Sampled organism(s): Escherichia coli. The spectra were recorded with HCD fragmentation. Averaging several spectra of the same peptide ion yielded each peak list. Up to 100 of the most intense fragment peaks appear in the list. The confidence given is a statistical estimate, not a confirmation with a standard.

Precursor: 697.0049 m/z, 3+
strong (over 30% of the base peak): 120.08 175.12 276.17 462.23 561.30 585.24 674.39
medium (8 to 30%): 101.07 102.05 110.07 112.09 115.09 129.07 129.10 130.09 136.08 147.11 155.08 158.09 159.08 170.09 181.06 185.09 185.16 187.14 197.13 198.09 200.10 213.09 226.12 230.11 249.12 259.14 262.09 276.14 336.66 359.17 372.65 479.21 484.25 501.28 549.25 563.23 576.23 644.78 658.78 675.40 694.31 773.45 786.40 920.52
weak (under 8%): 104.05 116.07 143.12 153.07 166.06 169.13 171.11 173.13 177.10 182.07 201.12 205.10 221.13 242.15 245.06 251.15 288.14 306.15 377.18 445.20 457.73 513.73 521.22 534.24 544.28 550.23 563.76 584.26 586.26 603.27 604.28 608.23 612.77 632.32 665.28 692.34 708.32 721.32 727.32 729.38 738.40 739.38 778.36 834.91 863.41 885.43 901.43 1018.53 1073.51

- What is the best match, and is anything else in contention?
  AGFTITDVNPDFVIVGETR with a potassium ion in place of a proton (+37.956 Da) (unlocalised)
Estimated confidence: 0.99

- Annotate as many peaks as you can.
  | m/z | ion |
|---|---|
| 175.12 | y1 +R |
| 276.17 | y2 +T |
| 462.23 | y4 +GE |
| 561.30 | y5 +V |
| 674.39 | y6 +I |
| 773.45 | y7 +V |
| 920.52 | y8 +F |
| 129.07 | b2 +AG |
| 276.14 | b3 +F |
| 377.18 | b4 +T |
| 158.09 | y1-NH3 |
| 259.14 | y2-NH3 |
| 445.20 | y4-NH3 |
| 544.28 | y5-NH3 |
| 1018.53 | y9-NH3 |
| 359.17 | b4-H2O |
| 101.07 | a2 |
| 288.14 | int(GFT-H2O) |
| 306.15 | int(GFT) |
| 102.05 | imm(E) |
| 112.09 | imm(R-NH3) |
| 120.08 | imm(F) |
| 675.40 | y6+i |

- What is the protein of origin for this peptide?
  Ribonucleotide monophosphatase NagD (nagD, P0AF24), residues 102 to 120.

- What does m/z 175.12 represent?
  At m/z 175.12: y1, corresponding to the last residue (R), charge 1+.